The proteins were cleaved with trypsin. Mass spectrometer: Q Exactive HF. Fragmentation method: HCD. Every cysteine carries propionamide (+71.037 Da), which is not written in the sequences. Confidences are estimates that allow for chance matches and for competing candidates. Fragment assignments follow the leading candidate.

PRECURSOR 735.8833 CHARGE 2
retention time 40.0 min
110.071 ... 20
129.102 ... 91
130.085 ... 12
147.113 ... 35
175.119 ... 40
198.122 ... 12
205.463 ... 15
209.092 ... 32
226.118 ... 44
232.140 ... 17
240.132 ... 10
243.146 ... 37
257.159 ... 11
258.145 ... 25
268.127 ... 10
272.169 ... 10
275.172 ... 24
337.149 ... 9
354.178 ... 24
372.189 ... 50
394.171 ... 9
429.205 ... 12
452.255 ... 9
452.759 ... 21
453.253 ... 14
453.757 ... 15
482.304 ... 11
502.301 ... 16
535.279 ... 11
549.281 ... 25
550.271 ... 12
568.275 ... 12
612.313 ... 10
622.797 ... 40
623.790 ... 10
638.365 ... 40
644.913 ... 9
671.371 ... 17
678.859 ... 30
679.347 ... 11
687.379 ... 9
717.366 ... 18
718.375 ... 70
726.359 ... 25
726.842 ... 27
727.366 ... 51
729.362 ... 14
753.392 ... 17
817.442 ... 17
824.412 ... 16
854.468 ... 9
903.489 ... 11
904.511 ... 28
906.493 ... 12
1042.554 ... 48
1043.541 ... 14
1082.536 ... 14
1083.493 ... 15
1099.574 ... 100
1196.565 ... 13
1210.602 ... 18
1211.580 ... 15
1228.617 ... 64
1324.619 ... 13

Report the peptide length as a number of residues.
Peptide length = 13 residues.

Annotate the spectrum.
y1 +K (147.11) | y2 +Q (275.17) | y4 +NL (502.30) | y6 +SE (718.38) | y7 +V (817.44) | y9 +PQ (1042.55) | y10 +G (1099.57) | y11 +E (1228.62) | y12^2+ +K (678.86) | b2 +NK (243.15) | b3 +E (372.19) | b4 +G (429.21) | b7 +PQV (753.39) | y1-H2O (129.10) | y1-NH3 (130.09) | y2-H2O (257.16) | y2-NH3 (258.15) | y11-H2O (1210.60) | y11-NH3 (1211.58) | b2-NH3 (226.12) | b3-H2O (354.18) | parent-NH3^2+ (727.37)

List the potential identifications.
- NKEGPQVSENLQK | firm, 99%

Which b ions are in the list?
b2, b3, b4 and b7.